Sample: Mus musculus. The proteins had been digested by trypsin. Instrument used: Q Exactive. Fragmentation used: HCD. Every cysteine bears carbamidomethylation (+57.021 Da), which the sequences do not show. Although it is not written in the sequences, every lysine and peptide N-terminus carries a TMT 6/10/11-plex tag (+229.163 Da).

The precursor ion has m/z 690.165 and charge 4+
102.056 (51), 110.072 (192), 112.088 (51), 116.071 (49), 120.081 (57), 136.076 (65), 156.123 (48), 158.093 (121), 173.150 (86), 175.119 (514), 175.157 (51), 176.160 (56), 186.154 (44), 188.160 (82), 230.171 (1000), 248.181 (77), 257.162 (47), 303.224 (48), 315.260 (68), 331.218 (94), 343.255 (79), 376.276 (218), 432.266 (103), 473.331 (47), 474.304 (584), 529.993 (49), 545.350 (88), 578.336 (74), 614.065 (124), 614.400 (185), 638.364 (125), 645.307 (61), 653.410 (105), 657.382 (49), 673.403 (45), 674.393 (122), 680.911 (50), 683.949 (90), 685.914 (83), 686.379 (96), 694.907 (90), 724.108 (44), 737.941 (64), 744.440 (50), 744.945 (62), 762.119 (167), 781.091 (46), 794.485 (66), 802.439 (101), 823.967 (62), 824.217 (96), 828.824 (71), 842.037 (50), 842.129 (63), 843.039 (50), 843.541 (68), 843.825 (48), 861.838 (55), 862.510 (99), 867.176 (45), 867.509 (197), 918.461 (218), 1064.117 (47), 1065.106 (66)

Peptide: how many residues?
The peptide has 18 residues.

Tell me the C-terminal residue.
Arginine, written R.

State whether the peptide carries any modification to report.
No modifications to list.

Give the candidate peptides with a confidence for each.
TTIEEDKIVLKNPDLSVR
P(correct): 99%

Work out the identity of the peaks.
102.056 (immonium E), 112.088 (immonium R-NH3), 158.093 (y1-NH3), 175.119 (y1), 230.171 (tag ion), 257.162 (y2-NH3), 303.224 (a1), 331.218 (b1), 432.266 (b2), 474.304 (y4), 545.350 (b3), 614.065 (y12^3), 614.400 (y12^3 M+1), 638.364 (b7^2), 653.410 (b11^3), 674.393 (b4), 685.914 (precursor-NH3^4), 686.379 (y6), 694.907 (b8^2), 744.440 (b9^2), 744.945 (b9^2 M+1), 762.119 (b14^3), 828.824 (b16^3), 918.461 (b6)

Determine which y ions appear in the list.
y1, y4, y6 and y12.

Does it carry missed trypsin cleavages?
2: after K7 and K11.

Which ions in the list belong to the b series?
b1, b2, b3, b4, b6, b7, b8, b9, b11, b14 and b16.